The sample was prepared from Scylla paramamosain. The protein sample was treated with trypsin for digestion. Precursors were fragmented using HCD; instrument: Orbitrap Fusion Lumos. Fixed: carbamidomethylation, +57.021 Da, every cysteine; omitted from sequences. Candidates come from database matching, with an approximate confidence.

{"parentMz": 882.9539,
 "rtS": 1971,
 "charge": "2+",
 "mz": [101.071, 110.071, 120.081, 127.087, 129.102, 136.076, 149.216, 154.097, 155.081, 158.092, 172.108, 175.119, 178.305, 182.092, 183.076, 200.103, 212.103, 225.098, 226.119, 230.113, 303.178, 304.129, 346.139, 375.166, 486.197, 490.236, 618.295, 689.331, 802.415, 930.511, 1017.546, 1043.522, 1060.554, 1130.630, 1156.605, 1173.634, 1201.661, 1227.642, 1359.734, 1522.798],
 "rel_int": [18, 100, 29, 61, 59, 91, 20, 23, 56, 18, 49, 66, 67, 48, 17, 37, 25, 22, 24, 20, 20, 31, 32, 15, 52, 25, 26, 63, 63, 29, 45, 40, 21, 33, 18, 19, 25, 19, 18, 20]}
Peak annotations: no assignments
Possible peptides: no reliable match